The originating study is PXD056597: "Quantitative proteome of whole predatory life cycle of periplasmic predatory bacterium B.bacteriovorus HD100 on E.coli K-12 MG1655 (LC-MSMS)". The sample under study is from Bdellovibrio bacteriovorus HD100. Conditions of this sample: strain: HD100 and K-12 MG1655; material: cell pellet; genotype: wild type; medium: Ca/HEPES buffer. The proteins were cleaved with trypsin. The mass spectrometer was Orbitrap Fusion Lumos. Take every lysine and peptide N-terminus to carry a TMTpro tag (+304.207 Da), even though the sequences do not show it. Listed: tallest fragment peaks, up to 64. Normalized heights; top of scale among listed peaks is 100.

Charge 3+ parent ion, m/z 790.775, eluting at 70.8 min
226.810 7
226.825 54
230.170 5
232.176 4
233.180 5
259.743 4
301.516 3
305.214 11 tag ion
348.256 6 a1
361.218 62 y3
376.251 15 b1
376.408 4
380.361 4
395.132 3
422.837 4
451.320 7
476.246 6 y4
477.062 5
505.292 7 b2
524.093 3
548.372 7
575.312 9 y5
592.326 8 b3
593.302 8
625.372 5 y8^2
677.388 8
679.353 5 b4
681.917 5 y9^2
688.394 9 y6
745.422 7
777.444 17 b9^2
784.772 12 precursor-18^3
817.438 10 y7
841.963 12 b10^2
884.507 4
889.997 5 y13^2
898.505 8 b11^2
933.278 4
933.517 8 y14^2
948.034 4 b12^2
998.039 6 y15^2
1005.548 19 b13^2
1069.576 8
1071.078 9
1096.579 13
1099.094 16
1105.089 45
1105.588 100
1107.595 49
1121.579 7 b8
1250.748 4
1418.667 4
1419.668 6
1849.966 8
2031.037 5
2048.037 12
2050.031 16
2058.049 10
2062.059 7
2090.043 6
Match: AESSNTNLKEIVDSVR
Confidence in the match: 99%
Close rivals: n/a
Share of listed intensity explained: 35%; Bond coverage: 11 of 15; Protein match: Chemotaxis protein (B9G79_06760, A0A1Z3N797); Protein positions: 517-532; Organism: Bdellovibrio bacteriovorus; Observed mass: 2369.303 Da